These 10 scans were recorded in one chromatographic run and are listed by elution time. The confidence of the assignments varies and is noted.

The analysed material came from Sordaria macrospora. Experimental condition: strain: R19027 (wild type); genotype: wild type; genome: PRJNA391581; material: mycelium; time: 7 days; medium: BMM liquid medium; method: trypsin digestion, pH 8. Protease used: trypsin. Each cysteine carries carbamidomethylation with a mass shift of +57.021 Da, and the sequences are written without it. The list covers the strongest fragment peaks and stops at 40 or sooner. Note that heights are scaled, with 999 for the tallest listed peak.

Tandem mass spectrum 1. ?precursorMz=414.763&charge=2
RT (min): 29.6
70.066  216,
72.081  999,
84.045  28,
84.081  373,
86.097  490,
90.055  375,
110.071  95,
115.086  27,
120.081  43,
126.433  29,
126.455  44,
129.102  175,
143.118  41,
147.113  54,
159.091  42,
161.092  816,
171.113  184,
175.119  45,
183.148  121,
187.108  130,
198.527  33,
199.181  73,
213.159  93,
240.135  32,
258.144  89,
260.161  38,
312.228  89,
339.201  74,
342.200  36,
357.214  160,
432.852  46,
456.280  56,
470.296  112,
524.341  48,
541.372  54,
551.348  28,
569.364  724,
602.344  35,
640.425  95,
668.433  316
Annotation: no ion series assigned
ID: no confident match

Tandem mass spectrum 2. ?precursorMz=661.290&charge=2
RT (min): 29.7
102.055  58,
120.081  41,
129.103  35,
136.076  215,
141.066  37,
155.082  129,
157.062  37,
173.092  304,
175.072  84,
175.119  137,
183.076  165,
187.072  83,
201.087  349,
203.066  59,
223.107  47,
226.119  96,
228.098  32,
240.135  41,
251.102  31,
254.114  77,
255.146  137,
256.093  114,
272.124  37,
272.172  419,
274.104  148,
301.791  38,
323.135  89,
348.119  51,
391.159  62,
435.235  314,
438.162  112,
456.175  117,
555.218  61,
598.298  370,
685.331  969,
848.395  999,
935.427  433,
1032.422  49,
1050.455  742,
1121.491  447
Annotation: no ion series assigned
ID: not identified

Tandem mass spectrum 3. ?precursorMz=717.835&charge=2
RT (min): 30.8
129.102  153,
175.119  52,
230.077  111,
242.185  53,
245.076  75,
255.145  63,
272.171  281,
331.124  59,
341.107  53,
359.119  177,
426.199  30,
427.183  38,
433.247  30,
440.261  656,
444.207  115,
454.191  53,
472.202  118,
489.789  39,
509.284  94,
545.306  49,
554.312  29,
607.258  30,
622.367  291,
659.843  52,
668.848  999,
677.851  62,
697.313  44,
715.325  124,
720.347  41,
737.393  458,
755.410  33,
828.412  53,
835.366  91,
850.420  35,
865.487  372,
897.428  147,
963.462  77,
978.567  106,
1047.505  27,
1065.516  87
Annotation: no ion series assigned
ID: no reliable match

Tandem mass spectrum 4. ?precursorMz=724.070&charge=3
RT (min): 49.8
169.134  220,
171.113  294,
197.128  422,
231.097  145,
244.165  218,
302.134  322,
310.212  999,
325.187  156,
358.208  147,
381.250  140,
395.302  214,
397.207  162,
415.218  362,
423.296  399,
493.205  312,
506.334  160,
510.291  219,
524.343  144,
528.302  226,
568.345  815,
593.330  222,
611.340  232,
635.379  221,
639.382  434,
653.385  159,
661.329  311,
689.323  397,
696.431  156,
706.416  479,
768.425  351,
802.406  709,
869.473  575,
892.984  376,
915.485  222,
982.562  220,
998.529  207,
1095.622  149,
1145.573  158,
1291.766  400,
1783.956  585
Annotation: no ion series assigned
ID: not identified

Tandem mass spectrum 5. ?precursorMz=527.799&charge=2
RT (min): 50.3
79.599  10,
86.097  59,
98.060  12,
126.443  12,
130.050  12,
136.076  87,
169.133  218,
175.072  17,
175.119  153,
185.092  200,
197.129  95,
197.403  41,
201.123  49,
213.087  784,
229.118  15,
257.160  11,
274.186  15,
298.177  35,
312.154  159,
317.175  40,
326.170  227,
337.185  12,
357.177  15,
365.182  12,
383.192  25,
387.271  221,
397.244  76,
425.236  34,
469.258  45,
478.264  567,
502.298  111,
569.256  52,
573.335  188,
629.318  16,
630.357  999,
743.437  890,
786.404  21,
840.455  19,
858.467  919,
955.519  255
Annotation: 175.119: y1 +R | 573.335: y5 | 858.467: y8 +GVE | 955.519: y9 +P | 478.264: y9^2+ | 197.129: b2 +VP | 840.455: y8-H2O | 469.258: y9-H2O^2+ | 169.133: a2 | 383.192: internal-PGVE | 86.097: immonium L/I
ID: VPGVEEVLGR 0.65; alternatively none of these 0.35

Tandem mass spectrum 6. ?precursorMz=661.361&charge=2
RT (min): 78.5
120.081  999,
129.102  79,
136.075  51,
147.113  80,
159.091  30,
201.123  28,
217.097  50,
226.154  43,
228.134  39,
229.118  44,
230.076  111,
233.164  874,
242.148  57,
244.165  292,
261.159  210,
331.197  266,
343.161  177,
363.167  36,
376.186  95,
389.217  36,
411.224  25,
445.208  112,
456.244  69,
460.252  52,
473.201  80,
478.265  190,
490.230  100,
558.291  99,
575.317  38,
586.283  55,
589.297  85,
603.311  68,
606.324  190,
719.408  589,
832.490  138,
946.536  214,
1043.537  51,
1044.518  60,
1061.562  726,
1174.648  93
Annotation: no ion series assigned
ID: no peptide assigned

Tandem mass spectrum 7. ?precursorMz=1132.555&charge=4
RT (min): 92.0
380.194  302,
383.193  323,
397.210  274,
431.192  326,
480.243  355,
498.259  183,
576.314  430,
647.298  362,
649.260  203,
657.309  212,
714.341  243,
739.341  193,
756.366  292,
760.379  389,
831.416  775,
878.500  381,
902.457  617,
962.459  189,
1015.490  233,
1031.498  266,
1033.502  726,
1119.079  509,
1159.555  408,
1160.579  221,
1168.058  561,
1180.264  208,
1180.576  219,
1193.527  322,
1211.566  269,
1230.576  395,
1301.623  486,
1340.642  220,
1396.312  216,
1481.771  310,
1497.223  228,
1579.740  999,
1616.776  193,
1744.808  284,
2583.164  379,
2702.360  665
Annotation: no ion series assigned
ID: not identified

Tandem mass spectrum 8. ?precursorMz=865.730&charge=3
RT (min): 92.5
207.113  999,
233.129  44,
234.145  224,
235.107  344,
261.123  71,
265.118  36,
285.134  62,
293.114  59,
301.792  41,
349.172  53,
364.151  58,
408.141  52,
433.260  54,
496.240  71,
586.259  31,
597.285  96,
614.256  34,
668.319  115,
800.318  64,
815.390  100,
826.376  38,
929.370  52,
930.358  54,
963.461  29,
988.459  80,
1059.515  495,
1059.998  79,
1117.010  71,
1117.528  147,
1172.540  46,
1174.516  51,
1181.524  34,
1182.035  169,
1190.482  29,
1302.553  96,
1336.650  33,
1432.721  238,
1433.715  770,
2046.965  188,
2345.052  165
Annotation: no ion series assigned
ID: no peptide assigned

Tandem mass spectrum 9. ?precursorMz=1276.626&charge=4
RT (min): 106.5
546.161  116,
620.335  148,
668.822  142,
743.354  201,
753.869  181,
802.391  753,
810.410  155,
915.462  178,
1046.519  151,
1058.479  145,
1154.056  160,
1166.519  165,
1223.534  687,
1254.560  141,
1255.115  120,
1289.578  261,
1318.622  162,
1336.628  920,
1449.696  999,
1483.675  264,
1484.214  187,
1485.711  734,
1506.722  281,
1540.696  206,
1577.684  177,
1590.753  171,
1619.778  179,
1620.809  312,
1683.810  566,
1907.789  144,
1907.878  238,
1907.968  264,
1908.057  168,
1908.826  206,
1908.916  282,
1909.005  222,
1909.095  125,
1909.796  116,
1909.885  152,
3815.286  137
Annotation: no ion series assigned
ID: no peptide assigned

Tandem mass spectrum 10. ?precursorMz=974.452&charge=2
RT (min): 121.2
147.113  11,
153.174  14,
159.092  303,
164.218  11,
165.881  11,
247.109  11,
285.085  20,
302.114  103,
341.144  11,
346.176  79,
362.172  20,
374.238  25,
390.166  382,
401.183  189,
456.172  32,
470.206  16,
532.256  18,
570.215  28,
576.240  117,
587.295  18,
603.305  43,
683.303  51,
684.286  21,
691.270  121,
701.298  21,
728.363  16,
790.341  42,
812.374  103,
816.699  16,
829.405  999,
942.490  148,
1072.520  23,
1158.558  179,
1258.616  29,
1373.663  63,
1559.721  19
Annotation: no ion series assigned
ID: unknown